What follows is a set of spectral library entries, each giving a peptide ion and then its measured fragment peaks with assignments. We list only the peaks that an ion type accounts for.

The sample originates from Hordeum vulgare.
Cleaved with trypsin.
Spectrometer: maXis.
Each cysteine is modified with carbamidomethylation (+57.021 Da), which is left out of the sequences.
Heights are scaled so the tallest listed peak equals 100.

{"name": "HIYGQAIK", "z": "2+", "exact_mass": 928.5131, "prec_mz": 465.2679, "mz_array": [679.39, 599.30, 251.15, 670.33, 396.20, 642.34, 792.46, 331.23, 414.21], "intensity_array": [100, 98, 82, 67, 48, 42, 41, 31, 28], "assignment": ["y6", "b5", "b2", "b6", "b3-18", "a6", "y7", "y3", "b3"]}
Probability: 98%

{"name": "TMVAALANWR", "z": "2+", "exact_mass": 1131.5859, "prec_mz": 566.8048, "mz_array": [546.28, 801.44, 730.41, 659.36, 900.51, 332.16, 475.25], "intensity_array": [100, 76, 70, 46, 44, 33, 22], "assignment": ["y4", "y7", "y6", "y5", "y8", "b3", "y3"]}
Probability: 99%

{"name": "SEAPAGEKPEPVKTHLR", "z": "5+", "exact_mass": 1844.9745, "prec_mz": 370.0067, "mz_array": [526.31, 654.41, 425.27, 850.54, 508.30, 288.20, 753.48, 355.16, 408.24, 483.26, 297.16, 637.38, 288.12, 324.16, 385.17, 337.19, 355.20, 551.32, 352.20, 325.23, 386.20, 636.40, 466.28, 270.11, 676.42], "intensity_array": [100, 71, 63, 39, 26, 19, 19, 17, 15, 14, 13, 11, 10, 10, 9, 8, 8, 8, 8, 8, 8, 7, 6, 6, 5], "assignment": ["y4", "y5", "y3", "y7", "y4-18", "y2", "y6", "int PAGE", "y3-17", "int PAGEK", "int APAG", "y5-17", "b3", "int PEP", "b4", "int EKP-18", "int EKP", "int PEPVK", "int THL", "int PVK", "int AGEK", "y5-18", "int VKTH", "b3-18", "int PVKTHL"]}
Probability: 99%